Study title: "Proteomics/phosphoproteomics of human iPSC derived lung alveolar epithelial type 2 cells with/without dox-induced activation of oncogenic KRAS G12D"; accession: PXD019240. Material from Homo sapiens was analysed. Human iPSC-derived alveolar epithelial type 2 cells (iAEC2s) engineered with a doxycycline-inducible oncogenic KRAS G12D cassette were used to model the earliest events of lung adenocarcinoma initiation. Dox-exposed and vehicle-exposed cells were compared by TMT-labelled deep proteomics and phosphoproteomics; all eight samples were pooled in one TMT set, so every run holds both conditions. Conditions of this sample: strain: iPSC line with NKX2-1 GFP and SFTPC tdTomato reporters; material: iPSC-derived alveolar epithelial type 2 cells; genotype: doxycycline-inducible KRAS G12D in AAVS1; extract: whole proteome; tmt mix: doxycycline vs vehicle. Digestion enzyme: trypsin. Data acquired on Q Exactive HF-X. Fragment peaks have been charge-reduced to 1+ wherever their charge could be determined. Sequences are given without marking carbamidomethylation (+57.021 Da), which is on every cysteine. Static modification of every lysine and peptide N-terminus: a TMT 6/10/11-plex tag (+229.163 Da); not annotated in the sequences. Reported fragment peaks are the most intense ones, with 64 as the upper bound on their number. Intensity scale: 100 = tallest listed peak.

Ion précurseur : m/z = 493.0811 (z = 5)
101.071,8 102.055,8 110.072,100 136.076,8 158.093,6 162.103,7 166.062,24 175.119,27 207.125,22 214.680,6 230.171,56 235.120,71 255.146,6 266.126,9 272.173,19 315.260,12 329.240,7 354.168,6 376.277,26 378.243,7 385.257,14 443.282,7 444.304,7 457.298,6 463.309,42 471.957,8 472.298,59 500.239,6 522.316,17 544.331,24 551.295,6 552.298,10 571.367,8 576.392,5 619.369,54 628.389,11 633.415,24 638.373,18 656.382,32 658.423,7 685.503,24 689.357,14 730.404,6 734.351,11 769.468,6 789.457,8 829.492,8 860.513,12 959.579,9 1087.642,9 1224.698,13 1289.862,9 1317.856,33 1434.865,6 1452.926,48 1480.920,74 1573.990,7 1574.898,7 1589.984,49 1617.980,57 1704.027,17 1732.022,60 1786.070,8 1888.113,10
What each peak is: y1 +R at 175.119 | y2 +P at 272.173 | y3 +L at 385.257 | y4 +H at 522.316 | y5 +P at 619.369 | y7 +LQ at 860.513 | y8 +V at 959.579 | y9 +Q at 1087.642 | y10 +H at 1224.698 | b2 +LE at 472.298 | b4 +PS at 656.382 | b5 +L at 769.468 | y1-NH3 at 158.093 | y2-NH3 at 255.146 | y6-NH3 at 730.404 | b4-H2O at 638.373 | a1 at 315.260 | a2 at 444.304 | a4 at 628.389 | int. PHHQ at 500.239 | int. PHPHHQ at 734.351 | imm(Q) at 101.071 | imm(E) at 102.055 | imm(H) at 110.072 | cleaved tag at 230.171
Proposed peptide: LEPSLPHPHHQVLQPHLPR 0.99
Molecular formula: C110[13C]4H178N33[15N]O27 | Monoisotopic mass: 2460.3705 Da | Intensity explained: 40% | Cleavages seen: 12 of 18 | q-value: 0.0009 | From protein: Insulin receptor substrate 1 (IRS1, P35568) | Protein positions: 825-843 | Organism: Homo sapiens | Stretches of unproven order: L1-E2, P3-S4, P6-H9, L13-Q14